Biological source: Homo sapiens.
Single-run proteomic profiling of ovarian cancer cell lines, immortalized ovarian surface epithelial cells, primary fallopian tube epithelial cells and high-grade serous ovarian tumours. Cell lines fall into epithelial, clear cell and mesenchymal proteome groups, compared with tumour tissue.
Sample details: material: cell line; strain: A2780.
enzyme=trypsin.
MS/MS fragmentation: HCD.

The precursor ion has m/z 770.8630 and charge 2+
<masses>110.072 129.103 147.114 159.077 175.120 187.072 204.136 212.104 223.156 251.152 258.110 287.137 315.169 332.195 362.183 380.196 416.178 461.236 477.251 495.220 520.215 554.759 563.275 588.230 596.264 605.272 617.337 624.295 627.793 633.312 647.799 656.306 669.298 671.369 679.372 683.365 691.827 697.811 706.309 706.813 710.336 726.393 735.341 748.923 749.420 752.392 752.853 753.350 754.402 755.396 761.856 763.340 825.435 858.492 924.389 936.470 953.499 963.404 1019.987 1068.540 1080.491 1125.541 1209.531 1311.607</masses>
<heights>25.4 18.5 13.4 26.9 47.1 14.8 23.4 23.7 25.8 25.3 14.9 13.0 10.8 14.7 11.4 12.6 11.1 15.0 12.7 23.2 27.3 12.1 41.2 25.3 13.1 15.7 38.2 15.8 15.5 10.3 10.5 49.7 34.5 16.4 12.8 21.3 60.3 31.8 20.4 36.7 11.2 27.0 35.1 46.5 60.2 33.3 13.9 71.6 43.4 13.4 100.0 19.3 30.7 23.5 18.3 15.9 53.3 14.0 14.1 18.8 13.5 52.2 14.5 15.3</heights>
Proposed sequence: ASAGEGDQAHREQGK
Probability: 0.99
Mods: none | Elemental formula: C60H97N23O25 | Intensity explained: 59% | Bond coverage: 13 of 14 | Protein match: Synemin (SYNM, O15061) | Location: 1507-1521 | Protein's organism: Homo sapiens | Precursor neutral mass: 1539.711 Da
Annotation: immonium H (110.072) | y1-H2O+ (129.103) | y1+ (147.114) | b2+ (159.077) | int(GE) (187.072) | y2+ (204.136) | b3-H2O+ (212.104) | int(EQ) (258.110) | b4+ (287.137) | y3-NH3+ (315.169) | y3+ (332.195) | b5+ (416.178) | y4+ (461.236) | y8++ (477.251) | y10-NH3++ (554.759) | y10++ (563.275) | b7+ (588.230) | b12-H2O++ (596.264) | b12++ (605.272) | y5+ (617.337) | y11++ (627.793) | y12-NH3++ (647.799) | y12++ (656.306) | b13++ (669.298) | y13++ (691.827) | b14++ (697.811) | y14++ (735.341) | y6+ (754.402) | parent-H2O++ (761.856) | y7+ (825.435) | b10+ (924.389) | y8-NH3+ (936.470) | y8+ (953.499) | b11+ (1080.491) | y10+ (1125.541) | b12+ (1209.531) | y12+ (1311.607)